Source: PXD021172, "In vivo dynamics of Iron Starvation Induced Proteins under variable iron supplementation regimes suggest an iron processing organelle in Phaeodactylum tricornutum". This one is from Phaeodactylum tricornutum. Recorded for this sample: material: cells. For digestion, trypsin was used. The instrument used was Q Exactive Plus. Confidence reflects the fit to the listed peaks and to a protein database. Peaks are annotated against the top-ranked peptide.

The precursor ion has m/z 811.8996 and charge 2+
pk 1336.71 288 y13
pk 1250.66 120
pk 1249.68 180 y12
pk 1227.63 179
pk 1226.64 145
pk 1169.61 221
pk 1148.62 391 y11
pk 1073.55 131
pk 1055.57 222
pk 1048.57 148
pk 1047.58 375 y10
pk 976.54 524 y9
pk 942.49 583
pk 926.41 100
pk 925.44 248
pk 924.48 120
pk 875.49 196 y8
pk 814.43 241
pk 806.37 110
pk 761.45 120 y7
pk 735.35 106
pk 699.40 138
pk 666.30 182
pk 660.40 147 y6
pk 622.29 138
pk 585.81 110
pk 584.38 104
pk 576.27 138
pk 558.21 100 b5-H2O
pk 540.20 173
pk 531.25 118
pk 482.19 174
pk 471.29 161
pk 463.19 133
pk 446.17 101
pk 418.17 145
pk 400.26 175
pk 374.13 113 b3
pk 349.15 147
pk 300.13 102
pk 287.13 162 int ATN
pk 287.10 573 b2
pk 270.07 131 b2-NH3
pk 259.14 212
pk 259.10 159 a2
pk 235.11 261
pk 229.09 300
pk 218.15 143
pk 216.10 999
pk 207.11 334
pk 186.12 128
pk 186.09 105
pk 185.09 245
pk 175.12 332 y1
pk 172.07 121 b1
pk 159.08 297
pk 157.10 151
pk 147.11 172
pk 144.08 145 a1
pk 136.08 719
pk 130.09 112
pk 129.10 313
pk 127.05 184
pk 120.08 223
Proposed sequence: (+57.02)-NDSTTATNTSATILR (favoured) or ND(+57.02)STTATNTSATILR (outside chance)
Protein: EF-hand domain-containing protein (PTTT1_LOCUS5590, A0A8J9S0D0)
Residues: 120-134
Species: Phaeodactylum tricornutum